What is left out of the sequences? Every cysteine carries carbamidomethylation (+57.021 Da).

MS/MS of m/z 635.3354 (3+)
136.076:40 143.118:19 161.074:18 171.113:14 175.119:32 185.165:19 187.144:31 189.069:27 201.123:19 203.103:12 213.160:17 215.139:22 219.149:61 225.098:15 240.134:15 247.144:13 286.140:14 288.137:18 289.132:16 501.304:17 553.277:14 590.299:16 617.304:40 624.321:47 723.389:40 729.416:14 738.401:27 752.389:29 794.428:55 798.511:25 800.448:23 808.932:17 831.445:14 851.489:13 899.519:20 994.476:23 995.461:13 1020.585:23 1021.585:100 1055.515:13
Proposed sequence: GMVLTTECIVADLPEKK (fairly high, 90%)
Calculated mass: 1902.9795 Da
Precursor error: +2.6 ppm
Intensity explained: 18%
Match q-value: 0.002
Specificity: one end was not made by the enzyme
Order not shown by the fragments: G1-M2, T5-I9, D12-L13, P14-K17
Interpreted peaks: 161.074 [a2], 189.069 [b2], 288.137 [b3], 501.304 [y4], 729.416 [y6], 752.389 [y13(2+)], 800.448 [y7], 808.932 [y14(2+)], 899.519 [y8]

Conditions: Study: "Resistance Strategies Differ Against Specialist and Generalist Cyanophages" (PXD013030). Sample details: organism: Synechococcus; treatment: cyanophage infection. Enzyme: trypsin. Which instrument and fragmentation? Q Exactive and HCD.